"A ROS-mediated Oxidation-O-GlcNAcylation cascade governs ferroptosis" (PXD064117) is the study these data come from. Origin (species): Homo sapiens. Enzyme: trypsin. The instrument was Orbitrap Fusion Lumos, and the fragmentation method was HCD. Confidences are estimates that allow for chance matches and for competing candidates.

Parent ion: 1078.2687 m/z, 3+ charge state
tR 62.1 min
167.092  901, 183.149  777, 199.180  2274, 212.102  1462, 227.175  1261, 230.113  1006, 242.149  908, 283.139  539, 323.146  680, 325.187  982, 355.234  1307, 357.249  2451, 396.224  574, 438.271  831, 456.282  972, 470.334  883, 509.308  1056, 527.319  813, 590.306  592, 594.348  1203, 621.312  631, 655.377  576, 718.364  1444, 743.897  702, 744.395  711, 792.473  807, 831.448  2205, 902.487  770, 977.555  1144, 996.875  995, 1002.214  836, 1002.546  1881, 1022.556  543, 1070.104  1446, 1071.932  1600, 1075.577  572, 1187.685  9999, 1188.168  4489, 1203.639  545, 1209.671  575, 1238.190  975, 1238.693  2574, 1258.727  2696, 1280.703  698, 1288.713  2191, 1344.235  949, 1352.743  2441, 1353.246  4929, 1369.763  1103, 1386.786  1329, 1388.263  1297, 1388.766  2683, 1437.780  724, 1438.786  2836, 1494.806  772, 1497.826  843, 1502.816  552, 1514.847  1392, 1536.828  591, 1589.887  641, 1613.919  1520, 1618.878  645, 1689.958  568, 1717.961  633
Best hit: IIQTAQTT(+79.97)PVQTVTIVQQAPLGQHQLPIK selected as M+1, probability 0.45 / IIQTAQTTPVQTVT(+79.97)IVQQAPLGQHQLPIK selected as M+1, probability 0.15 / IIQTAQT(+79.97)TPVQTVTIVQQAPLGQHQLPIK selected as M+1, probability 0.10 / IIQTAQTTPVQT(+79.97)VTIVQQAPLGQHQLPIK selected as M+1, probability 0.10
These differ only in where the modification sits.
Protein: Forkhead box protein K2 (FOXK2, Q01167); Protein's organism: Homo sapiens; Precursor neutral mass: 3231.784 Da (M+1 peak)
Assignments (first sequence):
167.092  901 unassigned, 183.149  777 unassigned, 199.180  2274 a2+, 212.102  1462 unassigned, 227.175  1261 b2+, 230.113  1006 unassigned, 242.149  908 unassigned, 283.139  539 unassigned, 323.146  680 internal GQH, 325.187  982 internal PVQ, 355.234  1307 b3+, 357.249  2451 y3+, 396.224  574 internal PLGQ, 438.271  831 b4-H2O+, 456.282  972 b4+, 470.334  883 y4+, 509.308  1056 b5-H2O+, 527.319  813 b5+, 590.306  592 unassigned, 594.348  1203 unassigned, 621.312  631 unassigned, 655.377  576 b6+, 718.364  1444 unassigned, 743.897  702 unassigned, 744.395  711 unassigned, 792.473  807 unassigned, 831.448  2205 unassigned, 902.487  770 unassigned, 977.555  1144 y18-NH3++, 996.875  995 unassigned, 1002.214  836 unassigned, 1002.546  1881 unassigned, 1022.556  543 unassigned, 1070.104  1446 unassigned, 1071.932  1600 unassigned, 1075.577  572 unassigned, 1187.685  9999 unassigned, 1188.168  4489 unassigned, 1203.639  545 unassigned, 1209.671  575 unassigned, 1238.190  975 unassigned, 1238.693  2574 unassigned, 1258.727  2696 unassigned, 1280.703  698 unassigned, 1288.713  2191 unassigned, 1344.235  949 unassigned, 1352.743  2441 unassigned, 1353.246  4929 unassigned, 1369.763  1103 unassigned, 1386.786  1329 unassigned, 1388.263  1297 unassigned, 1388.766  2683 unassigned, 1437.780  724 unassigned, 1438.786  2836 unassigned, 1494.806  772 unassigned, 1497.826  843 unassigned, 1502.816  552 unassigned, 1514.847  1392 unassigned, 1536.828  591 unassigned, 1589.887  641 unassigned, 1613.919  1520 unassigned, 1618.878  645 unassigned, 1689.958  568 unassigned, 1717.961  633 unassigned